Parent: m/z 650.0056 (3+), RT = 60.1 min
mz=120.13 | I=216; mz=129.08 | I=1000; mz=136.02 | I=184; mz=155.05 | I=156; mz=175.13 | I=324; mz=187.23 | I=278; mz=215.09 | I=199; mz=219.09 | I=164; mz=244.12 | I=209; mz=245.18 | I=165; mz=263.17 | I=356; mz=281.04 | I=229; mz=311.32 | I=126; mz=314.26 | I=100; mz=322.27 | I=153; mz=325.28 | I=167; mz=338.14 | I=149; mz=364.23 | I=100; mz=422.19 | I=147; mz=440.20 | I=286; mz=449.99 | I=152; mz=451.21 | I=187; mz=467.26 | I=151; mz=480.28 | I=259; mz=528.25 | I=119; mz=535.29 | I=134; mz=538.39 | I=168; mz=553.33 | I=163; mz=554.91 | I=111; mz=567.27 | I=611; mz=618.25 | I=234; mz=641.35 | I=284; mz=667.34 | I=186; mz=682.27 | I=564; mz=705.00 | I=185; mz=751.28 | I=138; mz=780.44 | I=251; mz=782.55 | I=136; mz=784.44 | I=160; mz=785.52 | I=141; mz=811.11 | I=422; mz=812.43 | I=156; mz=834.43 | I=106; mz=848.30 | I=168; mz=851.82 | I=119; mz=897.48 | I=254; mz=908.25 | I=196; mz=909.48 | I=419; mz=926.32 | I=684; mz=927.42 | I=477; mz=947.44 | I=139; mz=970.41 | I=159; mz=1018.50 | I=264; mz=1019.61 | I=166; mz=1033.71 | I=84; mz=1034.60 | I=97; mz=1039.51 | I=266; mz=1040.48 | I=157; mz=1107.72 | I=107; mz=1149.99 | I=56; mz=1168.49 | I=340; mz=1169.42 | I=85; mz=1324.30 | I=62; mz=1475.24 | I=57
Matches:
1. KVPGITAIELDEDSGTFR (very strong)
Formula: C85H138N22O30
Monoisotopic mass: 1946.9949 Da
Mass error: +0.0 ppm
Matched intensity: 43%
Bond coverage: 10 of 17
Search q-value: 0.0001
Measured neutral mass: 1946.995 Da
Order not fixed by the main ion series: K1-P3, G4-A7, D11-E12, G15-T16
Ion assignments:
mz=120.13 | I=216 | label=F immonium; mz=129.08 | I=1000 | label=none; mz=136.02 | I=184 | label=none; mz=155.05 | I=156 | label=none; mz=175.13 | I=324 | label=y1; mz=187.23 | I=278 | label=none; mz=215.09 | I=199 | label=none; mz=219.09 | I=164 | label=none; mz=244.12 | I=209 | label=none; mz=245.18 | I=165 | label=none; mz=263.17 | I=356 | label=none; mz=281.04 | I=229 | label=none; mz=311.32 | I=126 | label=none; mz=314.26 | I=100 | label=none; mz=322.27 | I=153 | label=y2; mz=325.28 | I=167 | label=b3; mz=338.14 | I=149 | label=none; mz=364.23 | I=100 | label=b4-H2O; mz=422.19 | I=147 | label=none; mz=440.20 | I=286 | label=none; mz=449.99 | I=152 | label=none; mz=451.21 | I=187 | label=none; mz=467.26 | I=151 | label=a5; mz=480.28 | I=259 | label=y4; mz=528.25 | I=119 | label=none; mz=535.29 | I=134 | label=none; mz=538.39 | I=168 | label=none; mz=553.33 | I=163 | label=none; mz=554.91 | I=111 | label=none; mz=567.27 | I=611 | label=y5; mz=618.25 | I=234 | label=none; mz=641.35 | I=284 | label=y11²⁺; mz=667.34 | I=186 | label=b7; mz=682.27 | I=564 | label=y6; mz=705.00 | I=185 | label=none; mz=751.28 | I=138 | label=none; mz=780.44 | I=251 | label=b8; mz=782.55 | I=136 | label=none; mz=784.44 | I=160 | label=none; mz=785.52 | I=141 | label=none; mz=811.11 | I=422 | label=none; mz=812.43 | I=156 | label=y15²⁺; mz=834.43 | I=106 | label=none; mz=848.30 | I=168 | label=none; mz=851.82 | I=119 | label=none; mz=897.48 | I=254 | label=none; mz=908.25 | I=196 | label=y8-H2O; mz=909.48 | I=419 | label=b9; mz=926.32 | I=684 | label=y8; mz=927.42 | I=477 | label=y8+i; mz=947.44 | I=139 | label=none; mz=970.41 | I=159 | label=none; mz=1018.50 | I=264 | label=none; mz=1019.61 | I=166 | label=none; mz=1033.71 | I=84 | label=none; mz=1034.60 | I=97 | label=none; mz=1039.51 | I=266 | label=y9; mz=1040.48 | I=157 | label=y9+i; mz=1107.72 | I=107 | label=none; mz=1149.99 | I=56 | label=none; mz=1168.49 | I=340 | label=y10; mz=1169.42 | I=85 | label=y10+i; mz=1324.30 | I=62 | label=none; mz=1475.24 | I=57 | label=none

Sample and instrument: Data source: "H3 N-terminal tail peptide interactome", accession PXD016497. In terms of species, the sample is from Xenopus laevis. Sample conditions: material: egg extract; extract: biotinylated H3.3 N-terminal tail peptide pull-down, streptavidin beads. Digest: trypsin. Fragmentation: HCD; instrument: Orbitrap Fusion. Fragment masses are of low resolution, good to about 0.5 m/z.